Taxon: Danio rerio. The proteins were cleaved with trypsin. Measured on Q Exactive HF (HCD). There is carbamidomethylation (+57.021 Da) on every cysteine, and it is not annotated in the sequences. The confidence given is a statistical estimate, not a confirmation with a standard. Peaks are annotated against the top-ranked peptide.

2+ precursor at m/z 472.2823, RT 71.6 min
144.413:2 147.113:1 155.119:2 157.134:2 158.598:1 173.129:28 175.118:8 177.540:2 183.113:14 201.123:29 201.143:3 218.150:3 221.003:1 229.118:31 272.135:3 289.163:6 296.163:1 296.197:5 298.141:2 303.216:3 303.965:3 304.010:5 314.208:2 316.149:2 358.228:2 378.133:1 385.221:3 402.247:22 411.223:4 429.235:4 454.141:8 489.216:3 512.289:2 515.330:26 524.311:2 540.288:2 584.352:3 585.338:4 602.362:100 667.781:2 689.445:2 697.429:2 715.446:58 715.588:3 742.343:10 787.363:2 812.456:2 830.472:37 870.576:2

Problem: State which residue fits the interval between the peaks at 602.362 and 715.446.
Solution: The gap equals 113.084 and corresponds to leucine or isoleucine (L/I), which has a residue mass of 113.084.

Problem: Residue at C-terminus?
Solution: Residue: arginine (R).

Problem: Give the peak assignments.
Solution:
175.118	y1+ +R
289.163	y2+ +N
402.247	y3+ +L
515.330	y4+ +L
602.362	y5+ +S
715.446	y6+ +I
358.228	y6++
830.472	y7+ +D
229.118	b2+ +LD
429.235	b4+ +IS
272.135	y2-NH3+
385.221	y3-NH3+
584.352	y5-H2O+
585.338	y5-NH3+
697.429	y6-H2O+
812.456	y7-H2O+
411.223	b4-H2O+
524.311	b5-H2O+
201.123	a2+
314.208	a3+
298.141	internal-DIS-H2O
316.149	internal-DIS

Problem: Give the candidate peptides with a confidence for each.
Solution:
- LDISLLNR (99%)